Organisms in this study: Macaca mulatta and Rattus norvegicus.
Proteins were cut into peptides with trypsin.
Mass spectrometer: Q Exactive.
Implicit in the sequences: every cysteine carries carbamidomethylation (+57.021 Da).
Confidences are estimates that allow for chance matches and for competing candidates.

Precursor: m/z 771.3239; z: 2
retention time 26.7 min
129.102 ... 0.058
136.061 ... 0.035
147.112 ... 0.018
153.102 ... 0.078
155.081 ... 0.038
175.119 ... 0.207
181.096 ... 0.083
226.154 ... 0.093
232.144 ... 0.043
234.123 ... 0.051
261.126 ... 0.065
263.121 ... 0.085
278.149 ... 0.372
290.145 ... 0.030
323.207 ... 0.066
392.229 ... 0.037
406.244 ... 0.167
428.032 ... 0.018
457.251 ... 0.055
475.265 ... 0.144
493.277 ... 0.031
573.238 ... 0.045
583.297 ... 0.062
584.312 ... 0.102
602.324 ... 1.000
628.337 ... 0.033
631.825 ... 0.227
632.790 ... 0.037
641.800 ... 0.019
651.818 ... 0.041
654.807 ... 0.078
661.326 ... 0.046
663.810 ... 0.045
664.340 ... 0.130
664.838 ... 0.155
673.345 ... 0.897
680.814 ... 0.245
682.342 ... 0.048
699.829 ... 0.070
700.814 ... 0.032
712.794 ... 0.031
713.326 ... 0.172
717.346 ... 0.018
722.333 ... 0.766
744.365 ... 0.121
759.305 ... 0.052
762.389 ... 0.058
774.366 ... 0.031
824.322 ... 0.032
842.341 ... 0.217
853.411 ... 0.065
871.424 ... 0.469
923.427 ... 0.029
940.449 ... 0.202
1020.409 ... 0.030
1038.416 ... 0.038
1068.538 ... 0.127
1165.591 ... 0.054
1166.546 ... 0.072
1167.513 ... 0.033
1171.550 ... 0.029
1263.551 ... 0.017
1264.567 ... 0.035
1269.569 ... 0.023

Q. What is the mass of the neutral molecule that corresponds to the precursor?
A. In daltons, 1540.633, from (m/z − 1.00728) × 2.

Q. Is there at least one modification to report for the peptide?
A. Yes, the peptide bears phosphorylation on T1 and phosphorylation on S5.

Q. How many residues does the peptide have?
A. It has 13 residues.

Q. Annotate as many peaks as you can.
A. [(175.12, "y1"), (290.15, "y2"), (602.32, "y5"), (717.35, "y6"), (774.37, "y7"), (871.42, "y8"), (1038.42, "y9"), (1263.55, "y11"), (680.81, "y12++"), (584.31, "y5-H2O"), (853.41, "y8-H2O"), (940.45, "y9-H3PO4"), (1020.41, "y9-H2O"), (1068.54, "y10-H3PO4"), (1165.59, "y11-H3PO4"), (583.30, "y11-H3PO4++"), (631.83, "y12-H3PO4++"), (181.10, "b2-H3PO4"), (278.15, "b3-H3PO4"), (406.24, "b4-H3PO4"), (573.24, "b5-H3PO4"), (842.34, "b8-H3PO4"), (722.33, "parent-H3PO4++"), (155.08, "internal-PG"), (226.15, "internal-PK"), (323.21, "internal-PPK")]

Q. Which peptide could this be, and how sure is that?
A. T[Phospho]PPKS[Phospho]PGDPSKDR (very high, 99%)

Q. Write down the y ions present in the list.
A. y1, y2, y5, y6, y7, y8, y9, y11 and y12.

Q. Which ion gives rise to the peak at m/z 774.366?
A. Identity of m/z 774.366: y7 - the last 7 residues (GDPSKDR), charge 1+.

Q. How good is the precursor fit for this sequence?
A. m/z (calc) = 771.3235; error = +0.5 ppm.